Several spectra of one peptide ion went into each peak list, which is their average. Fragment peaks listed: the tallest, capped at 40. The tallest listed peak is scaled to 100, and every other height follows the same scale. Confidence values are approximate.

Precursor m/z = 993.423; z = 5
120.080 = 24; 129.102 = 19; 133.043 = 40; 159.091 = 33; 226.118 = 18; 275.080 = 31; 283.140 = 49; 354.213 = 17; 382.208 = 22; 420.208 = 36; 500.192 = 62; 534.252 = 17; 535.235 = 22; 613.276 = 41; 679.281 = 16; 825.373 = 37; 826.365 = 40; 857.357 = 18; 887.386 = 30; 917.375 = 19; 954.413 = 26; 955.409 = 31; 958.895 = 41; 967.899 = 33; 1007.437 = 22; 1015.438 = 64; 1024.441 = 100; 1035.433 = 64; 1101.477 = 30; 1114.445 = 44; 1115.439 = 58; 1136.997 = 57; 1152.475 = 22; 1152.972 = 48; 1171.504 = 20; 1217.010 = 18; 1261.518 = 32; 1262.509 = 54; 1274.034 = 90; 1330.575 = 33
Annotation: 420.208 -> y4+ | 534.252 -> y5+ | 825.373 -> y8+ | 954.413 -> y9+ | 1114.445 -> y10+ | 1261.518 -> y11+ | 1152.475 -> y20++ | 679.281 -> b6+ | 1035.433 -> b9+ | 917.375 -> b16++ | 967.899 -> b17++ | 1024.441 -> b18++ | 1101.477 -> b20++ | 1136.997 -> b21++ | 1217.010 -> b22++ | 1274.034 -> b23++ | 1330.575 -> b24++ | 887.386 -> b24+++ | 129.102 -> y1-H2O+ | 958.895 -> b17-H2O++ | 1015.438 -> b18-H2O++ | 1007.437 -> a9+ | 226.118 -> int. PGA | 275.080 -> int. C[Carbamidomethyl]N | 283.140 -> int. PAN | 382.208 -> int. PANV | 500.192 -> int. PGAC[Carbamidomethyl]N | 613.276 -> int. PGAC[Carbamidomethyl]NI | 120.080 -> immonium F | 133.043 -> immonium C(cam) | 159.091 -> immonium W | 955.409 -> y9+ 13C | 1115.439 -> y10+ 13C | 1152.972 -> y20++ 13C
Best match: TSC[Carbamidomethyl]SSRPC[Carbamidomethyl]VPPSC[Carbamidomethyl]HGYTLPGAC[Carbamidomethyl]NIPANVSNC[Carbamidomethyl]NWFC[Carbamidomethyl]EGSFNGSEK 90%
Modified residues: carbamidomethylation on C3, carbamidomethylation on C8, carbamidomethylation on C13, carbamidomethylation on C22, carbamidomethylation on C31 and carbamidomethylation on C35 | Molecular formula: C206H308N62O70S6 | Calculated monoisotopic mass: 4962.0771 Da | Share of listed intensity explained: 88% | Cleavages seen: 16 of 43 | Order not fixed by the main ion series: T1-R6, P7-V9, P10-Y16, P19-G20, P25-W33, G37-F39, G41-K44

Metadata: Material from Homo sapiens was analysed. Fragmentation | HCD.